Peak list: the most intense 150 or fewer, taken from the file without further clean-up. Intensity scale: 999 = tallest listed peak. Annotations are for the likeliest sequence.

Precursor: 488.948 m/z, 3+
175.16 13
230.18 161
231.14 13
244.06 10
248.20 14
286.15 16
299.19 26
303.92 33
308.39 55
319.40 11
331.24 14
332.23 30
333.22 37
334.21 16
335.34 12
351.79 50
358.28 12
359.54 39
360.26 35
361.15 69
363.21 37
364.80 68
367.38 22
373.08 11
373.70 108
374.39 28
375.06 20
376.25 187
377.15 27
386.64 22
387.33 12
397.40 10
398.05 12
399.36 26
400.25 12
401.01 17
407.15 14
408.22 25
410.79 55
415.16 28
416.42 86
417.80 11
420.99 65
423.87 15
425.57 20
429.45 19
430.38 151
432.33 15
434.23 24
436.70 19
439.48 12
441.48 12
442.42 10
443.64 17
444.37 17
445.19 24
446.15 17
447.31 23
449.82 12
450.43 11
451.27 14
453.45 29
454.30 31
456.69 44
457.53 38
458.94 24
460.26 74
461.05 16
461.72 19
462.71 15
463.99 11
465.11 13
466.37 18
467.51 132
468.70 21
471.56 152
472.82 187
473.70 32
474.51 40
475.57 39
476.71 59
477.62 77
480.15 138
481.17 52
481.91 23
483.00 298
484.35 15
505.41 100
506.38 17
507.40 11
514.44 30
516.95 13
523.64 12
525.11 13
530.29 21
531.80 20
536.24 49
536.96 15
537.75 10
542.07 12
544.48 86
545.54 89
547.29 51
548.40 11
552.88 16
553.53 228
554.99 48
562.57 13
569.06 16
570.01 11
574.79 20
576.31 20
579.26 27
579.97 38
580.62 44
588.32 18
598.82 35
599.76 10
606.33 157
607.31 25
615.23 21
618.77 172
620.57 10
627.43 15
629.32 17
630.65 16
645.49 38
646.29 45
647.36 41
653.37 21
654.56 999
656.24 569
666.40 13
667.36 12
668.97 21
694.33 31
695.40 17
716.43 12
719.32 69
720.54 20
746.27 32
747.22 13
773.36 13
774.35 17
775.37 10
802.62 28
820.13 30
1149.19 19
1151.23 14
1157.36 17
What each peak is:
376.25 y1
505.41 y2
606.33 y3
719.32 y4
360.26 y4++
615.23 b3
746.27 b4
373.70 b4++
430.38 b5++
545.54 b7++
467.51 y6-H2O++
483.00 p-H2O+++
506.38 y2 iso1
607.31 y3 iso1
747.22 b4 iso1
Sequence: [TMT6plex]-FHTMITEK[TMT6plex] - 99%
Modified residues: a TMT 6/10/11-plex tag on the N-terminus and a TMT 6/10/11-plex tag on K8
Chemical formula: C61[13C]8H111N13[15N]2O17S
Cleavages seen: 5 of 7
From protein: 52 kDa repressor of the inhibitor of the protein kinase (THAP12, O43422)
Location: 310-317
Taxon: Homo sapiens
Observed mass: 1463.822 Da
Stretches of unproven order: F1-T3

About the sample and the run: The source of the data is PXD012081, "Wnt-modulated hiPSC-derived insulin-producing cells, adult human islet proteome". organism=Homo sapiens. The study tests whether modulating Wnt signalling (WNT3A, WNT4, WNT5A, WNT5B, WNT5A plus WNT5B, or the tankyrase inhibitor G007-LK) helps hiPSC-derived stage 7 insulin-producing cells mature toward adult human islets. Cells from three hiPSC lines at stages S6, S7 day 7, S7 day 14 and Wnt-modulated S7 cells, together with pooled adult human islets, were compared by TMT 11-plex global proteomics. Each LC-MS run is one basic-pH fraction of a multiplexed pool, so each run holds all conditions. Peptides were produced with trypsin as the protease. Run on Orbitrap Fusion, fragmented with CID. Low-resolution MS/MS; allow 0.5 m/z on fragment masses.